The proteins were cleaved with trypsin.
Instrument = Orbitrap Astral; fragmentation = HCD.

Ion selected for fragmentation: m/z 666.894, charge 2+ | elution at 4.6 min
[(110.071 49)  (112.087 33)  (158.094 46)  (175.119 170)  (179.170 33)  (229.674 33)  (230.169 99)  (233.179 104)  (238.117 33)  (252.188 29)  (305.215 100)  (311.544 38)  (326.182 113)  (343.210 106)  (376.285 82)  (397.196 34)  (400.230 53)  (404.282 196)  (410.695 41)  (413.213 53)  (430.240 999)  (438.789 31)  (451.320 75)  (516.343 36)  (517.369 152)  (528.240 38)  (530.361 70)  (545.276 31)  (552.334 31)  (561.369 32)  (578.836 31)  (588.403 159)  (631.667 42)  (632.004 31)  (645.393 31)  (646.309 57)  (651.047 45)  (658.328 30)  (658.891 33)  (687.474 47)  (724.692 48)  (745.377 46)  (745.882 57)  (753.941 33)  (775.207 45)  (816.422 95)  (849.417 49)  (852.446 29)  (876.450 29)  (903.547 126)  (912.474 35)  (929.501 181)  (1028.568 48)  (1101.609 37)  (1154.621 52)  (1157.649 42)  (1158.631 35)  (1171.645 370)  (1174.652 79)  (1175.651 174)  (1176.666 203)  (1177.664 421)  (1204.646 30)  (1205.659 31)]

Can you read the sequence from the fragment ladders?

The precursor appears at m/z 666.894 with charge 2+; its neutral mass is 1331.773 Da.

Take water plus a proton (19.018) as the start and read the y series from the C-terminus:
y1 175.119: +156.101 = R
y3 343.210: +168.091 = possibly A + P
y4 430.240: +87.030 = S
y5 545.276: +115.036 = D
y6 646.309: +101.033 = T
y7 745.377: +99.068 = V
y8 816.422: +71.045 = A
y9 929.501: +113.079 = L/I
From the last y ion to the intact peptide (MH+): 403.28 = V with the terminal +304.21

For the b series, read from the N-terminus and start from a proton (1.007):
b1 404.282: +403.275 = V with the terminal +304.21
b2 517.369: +113.087 = L/I
b3 588.403: +71.034 = A
b4 687.474: +99.071 = V
b6 903.547: +216.073 = possibly D + T, or E + S

Combined: [+304.2071]-VLAVTDS[168.091]R. These steps give only the mass of each gap. Mass does not tell L from I, so L stands for either.

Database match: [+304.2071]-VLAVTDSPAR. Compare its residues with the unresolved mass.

The gap of 168.091 is PA, calculated 168.090.
Its calculated mass is 1331.773 Da, and the precursor gives 1331.773.

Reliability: 0.99
Peaks accounted for: 112.087 immonium R-NH3, 158.094 y1-NH3, 175.119 y1, 305.215 intact tag, 326.182 y3-NH3, 343.210 y3, 376.285 a1, 404.282 b1, 413.213 y4-NH3, 430.240 y4, 517.369 b2, 528.240 y5-NH3, 545.276 y5, 588.403 b3, 646.309 y6, 687.474 b4, 745.377 y7, 816.422 y8, 903.547 b6, 912.474 y9-NH3, 929.501 y9